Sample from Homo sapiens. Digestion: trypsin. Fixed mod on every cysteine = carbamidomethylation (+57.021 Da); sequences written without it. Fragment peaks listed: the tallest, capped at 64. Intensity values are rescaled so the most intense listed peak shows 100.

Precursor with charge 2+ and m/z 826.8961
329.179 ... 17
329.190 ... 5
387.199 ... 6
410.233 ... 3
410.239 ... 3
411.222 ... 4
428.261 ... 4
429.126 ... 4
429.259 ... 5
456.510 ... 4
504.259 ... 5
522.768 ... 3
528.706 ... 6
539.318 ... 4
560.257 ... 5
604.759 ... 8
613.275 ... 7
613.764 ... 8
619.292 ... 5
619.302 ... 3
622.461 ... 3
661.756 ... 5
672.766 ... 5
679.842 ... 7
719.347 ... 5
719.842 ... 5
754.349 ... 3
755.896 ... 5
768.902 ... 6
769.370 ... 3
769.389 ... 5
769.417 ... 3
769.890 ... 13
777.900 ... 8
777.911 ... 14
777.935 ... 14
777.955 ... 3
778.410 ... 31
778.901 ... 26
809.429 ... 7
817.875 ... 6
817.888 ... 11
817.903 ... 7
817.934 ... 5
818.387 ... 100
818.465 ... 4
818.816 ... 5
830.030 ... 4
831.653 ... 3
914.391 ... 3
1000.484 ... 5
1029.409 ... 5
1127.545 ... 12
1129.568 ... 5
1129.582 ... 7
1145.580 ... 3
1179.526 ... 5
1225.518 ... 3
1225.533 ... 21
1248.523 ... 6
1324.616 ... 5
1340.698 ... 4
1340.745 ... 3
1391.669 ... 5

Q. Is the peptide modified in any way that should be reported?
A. Yes, list phosphorylation on S9.

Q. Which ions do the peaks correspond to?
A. y4 = 504.259; y5 = 619.292; y7 = 914.391; y8 = 1029.409; y10 = 1225.533; y10++ = 613.275; y11 = 1324.616; y12++ = 719.347; b3 = 329.179; y10-H3PO4 = 1127.545; y10-NH3++ = 604.759; y13-NH3++ = 754.349; b4-H2O = 410.239; b4-NH3 = 411.222; precursor-H3PO4++ = 777.900; precursor-H2O++ = 817.888; precursor-NH3++ = 818.387; y12++ M+1 = 719.842

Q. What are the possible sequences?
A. QSLVPVDKS[Phospho]DDELK (very high, 99%)

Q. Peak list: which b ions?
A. b3.